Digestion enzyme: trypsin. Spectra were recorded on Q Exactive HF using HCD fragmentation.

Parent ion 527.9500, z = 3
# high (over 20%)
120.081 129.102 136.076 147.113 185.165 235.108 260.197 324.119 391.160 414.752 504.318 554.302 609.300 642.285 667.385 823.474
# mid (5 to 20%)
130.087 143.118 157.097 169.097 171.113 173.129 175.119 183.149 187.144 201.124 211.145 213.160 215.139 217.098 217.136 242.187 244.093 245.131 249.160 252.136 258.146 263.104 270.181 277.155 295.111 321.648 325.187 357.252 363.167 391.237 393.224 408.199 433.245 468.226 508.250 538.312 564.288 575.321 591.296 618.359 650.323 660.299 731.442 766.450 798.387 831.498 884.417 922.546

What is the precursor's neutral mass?
1580.828 Da. Working: subtract the proton mass 1.00728 from the m/z, then multiply by 3.

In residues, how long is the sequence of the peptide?
It has 14 residues.

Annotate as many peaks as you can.
120.081 is imm F | 129.102 is y1-H2O | 130.087 is y1-NH3 | 136.076 is imm Y | 147.113 is y1 | 157.097 is VG internal | 169.097 is PA internal | 173.129 is TV-CO internal | 185.165 is VI-CO internal | 201.124 is TV internal | 213.160 is VI internal | 217.136 is ML-CO internal | 235.108 is a2 | 242.187 is y2-H2O | 244.093 is DQ internal | 245.131 is ML internal | 249.160 is IY-CO internal | 258.146 is TVG internal | 260.197 is y2 | 263.104 is b2 | 270.181 is GVI internal | 277.155 is IY internal | 295.111 is YM internal | 363.167 is a3 | 391.160 is b3 | 391.237 is y3 | 408.199 is IYM internal | 433.245 is GVIY internal | 554.302 is y4 | 642.285 is b6-H2O | 660.299 is b6 | 667.385 is y5 | 766.450 is y6 | 798.387 is b8-H2O | 823.474 is y7 | 922.546 is y8

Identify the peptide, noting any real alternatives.
FDQPATVGVIYMLK
ID confidence: near certain

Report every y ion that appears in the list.
y1, y2, y3, y4, y5, y6, y7 and y8.

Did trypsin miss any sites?
Missed cleavages: none.

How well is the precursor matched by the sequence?
m/z calculated: 527.9497. Resulting error: +0.6 ppm.